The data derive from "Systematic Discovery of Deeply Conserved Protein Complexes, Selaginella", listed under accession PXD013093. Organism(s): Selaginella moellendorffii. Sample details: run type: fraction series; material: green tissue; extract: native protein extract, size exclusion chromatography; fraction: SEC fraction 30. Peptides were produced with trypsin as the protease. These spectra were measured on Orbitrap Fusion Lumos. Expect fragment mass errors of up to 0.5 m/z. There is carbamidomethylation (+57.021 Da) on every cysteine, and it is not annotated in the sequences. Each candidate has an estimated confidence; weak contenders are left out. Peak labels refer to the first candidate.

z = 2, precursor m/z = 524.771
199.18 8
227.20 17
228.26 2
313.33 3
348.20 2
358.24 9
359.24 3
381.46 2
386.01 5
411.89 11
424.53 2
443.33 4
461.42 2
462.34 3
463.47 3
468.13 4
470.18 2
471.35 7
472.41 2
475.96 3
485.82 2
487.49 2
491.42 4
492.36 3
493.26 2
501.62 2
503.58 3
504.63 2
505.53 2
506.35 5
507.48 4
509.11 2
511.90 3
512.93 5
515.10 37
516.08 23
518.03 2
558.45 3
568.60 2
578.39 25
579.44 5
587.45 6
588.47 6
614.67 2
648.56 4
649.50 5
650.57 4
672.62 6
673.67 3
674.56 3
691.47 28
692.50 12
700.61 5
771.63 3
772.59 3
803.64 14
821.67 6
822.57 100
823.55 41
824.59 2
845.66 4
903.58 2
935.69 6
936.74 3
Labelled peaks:
- y5, 491.42
- y6, 578.39
- y7, 691.47
- y8, 822.57
- y8++, 411.89
- y9, 935.69
- b2, 227.20
- b3, 358.24
- b4, 471.35
- b5, 558.45
- b8, 845.66
- a2, 199.18
- b4 M+1, 472.41
- y6 M+1, 579.44
- y7 M+1, 692.50
- y8 M+1, 823.55
- y9 M+1, 936.74
Possible identities:
* ILMLSDGN[Deamidated]GK: 90%
Mods: deamidation on N8
Theoretical neutral mass: 1047.5270 Da
Intensity explained: 57%
Observed mass: 1047.527 Da